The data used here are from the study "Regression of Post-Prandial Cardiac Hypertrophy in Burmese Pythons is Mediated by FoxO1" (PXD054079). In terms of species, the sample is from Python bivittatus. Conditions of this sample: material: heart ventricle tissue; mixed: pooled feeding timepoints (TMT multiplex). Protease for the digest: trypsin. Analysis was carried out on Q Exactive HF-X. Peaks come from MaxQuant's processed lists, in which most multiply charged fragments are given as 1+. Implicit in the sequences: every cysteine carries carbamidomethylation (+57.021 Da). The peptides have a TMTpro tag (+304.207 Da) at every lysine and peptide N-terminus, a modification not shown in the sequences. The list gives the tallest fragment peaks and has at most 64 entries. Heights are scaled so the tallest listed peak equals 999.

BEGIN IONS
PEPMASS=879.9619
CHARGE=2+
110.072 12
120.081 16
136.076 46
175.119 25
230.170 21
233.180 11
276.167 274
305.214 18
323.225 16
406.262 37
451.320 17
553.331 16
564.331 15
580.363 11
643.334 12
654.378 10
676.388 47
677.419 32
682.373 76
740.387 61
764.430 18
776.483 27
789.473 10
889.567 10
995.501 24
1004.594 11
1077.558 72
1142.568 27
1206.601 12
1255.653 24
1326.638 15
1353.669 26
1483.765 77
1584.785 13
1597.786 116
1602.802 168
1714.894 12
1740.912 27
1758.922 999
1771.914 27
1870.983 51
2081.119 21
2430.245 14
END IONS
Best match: TFEPSEFIIDTR
Est. probability: 99%
Precursor mass error: -3.9 ppm; Protein: Filamin-A isoform X1 (FLNA, A0A9F2N943); Residues: 2070-2081; Taxon: Python bivittatus; Neutral mass: 1757.909 Da; Residues the ladder does not order: P4-E6, I9-D10
Peak assignments: 120.081 = imm F, 175.119 = y1, 276.167 = y2, 305.214 = tag ion, 406.262 = b1, 553.331 = b2, 654.378 = a3, 682.373 = b3, 764.430 = y6, 995.501 = b6, 1077.558 = y9, 1142.568 = b7, 1206.601 = y10, 1255.653 = b8, 1353.669 = y11, 1483.765 = b10, 1758.922 = parent